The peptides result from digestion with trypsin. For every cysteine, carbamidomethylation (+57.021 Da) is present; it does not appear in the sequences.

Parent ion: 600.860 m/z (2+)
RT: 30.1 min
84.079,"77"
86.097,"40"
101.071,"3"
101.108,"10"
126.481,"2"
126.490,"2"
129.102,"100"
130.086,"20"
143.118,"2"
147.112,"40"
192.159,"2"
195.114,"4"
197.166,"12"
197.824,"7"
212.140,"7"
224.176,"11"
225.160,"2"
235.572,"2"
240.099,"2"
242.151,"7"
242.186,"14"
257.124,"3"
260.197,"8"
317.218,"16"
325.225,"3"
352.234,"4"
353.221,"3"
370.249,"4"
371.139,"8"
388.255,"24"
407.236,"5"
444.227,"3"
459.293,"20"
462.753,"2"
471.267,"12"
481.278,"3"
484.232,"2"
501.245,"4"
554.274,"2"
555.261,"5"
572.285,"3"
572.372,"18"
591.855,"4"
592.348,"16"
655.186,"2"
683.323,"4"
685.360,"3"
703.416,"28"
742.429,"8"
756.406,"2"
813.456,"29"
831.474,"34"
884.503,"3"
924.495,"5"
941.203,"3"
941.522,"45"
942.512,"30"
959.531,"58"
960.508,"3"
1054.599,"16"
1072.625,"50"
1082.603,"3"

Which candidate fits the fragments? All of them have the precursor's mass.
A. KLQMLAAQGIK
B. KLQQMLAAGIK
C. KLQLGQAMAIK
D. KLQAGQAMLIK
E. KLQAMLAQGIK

B, i.e. KLQQMLAAGIK. Count of matched b and y ions: 12 for A, 19 for B, 10 for C, 11 for D and 12 for E.

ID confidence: 99%
Annotated peaks: imm(K-NH3) at 84.08; imm(L/I) at 86.10; imm(Q) at 101.07; a1 at 101.11; y1-H2O at 129.10; y1-NH3 at 130.09; y1 at 147.11; b2-H2O at 224.18; b2-NH3 at 225.16; internal LQ at 242.15; b2 at 242.19; internal QQ at 257.12; y2 at 260.20; y3 at 317.22; b3-H2O at 352.23; b3-NH3 at 353.22; b3 at 370.25; y4 at 388.26; b7(2+) at 407.24; internal QMLA at 444.23; y5 at 459.29; b9-NH3(2+) at 462.75; b9(2+) at 471.27; b4-NH3 at 481.28; internal LQQM at 501.25; y6 at 572.37; precursor-H2O(2+) at 591.86; precursor-NH3(2+) at 592.35; y7 at 703.42; b6 at 742.43; b7 at 813.46; y8 at 831.47; b8 at 884.50; b9-NH3 at 924.50; b9 at 941.52; y9-NH3 at 942.51; y9 at 959.53; b10 at 1054.60; y10 at 1072.63